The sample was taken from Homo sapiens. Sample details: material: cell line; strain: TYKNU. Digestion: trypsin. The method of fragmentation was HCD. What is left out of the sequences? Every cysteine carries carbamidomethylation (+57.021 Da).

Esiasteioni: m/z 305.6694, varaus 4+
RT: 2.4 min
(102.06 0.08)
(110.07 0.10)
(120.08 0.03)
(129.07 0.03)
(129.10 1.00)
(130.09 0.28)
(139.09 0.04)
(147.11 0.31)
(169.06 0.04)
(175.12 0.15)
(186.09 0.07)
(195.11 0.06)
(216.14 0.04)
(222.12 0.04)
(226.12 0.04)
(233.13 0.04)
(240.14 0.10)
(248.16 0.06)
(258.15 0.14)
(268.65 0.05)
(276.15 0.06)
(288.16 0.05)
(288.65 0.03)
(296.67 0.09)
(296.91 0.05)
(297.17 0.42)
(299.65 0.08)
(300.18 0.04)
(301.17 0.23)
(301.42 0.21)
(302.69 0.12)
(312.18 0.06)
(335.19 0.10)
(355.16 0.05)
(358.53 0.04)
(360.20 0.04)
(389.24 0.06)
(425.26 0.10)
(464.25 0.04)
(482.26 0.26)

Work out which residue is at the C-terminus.
Lysine, K.

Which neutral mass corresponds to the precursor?
From (m/z − 1.00728) × 4 we get 1218.648 Da.

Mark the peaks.
147.11 is y1 +K, 276.15 is y2 +E, 389.24 is y3 +L, 302.69 is y5++ +SK, 360.20 is y6++ +D, 258.15 is b2 +EK, 358.53 is b9+++, 129.10 is y1-H2O, 130.09 is y1-NH3, 240.14 is b2-H2O, 355.16 is b3-H2O, 299.65 is b5-H2O++, 102.06 is a1, 301.17 is parent-H2O++++, 301.42 is parent-H2O++++ isotope

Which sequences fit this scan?
EKDKDSKLEK [99%]

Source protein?
Poly [ADP-ribose] polymerase 1 (PARP1, P09874), residues 227 to 236.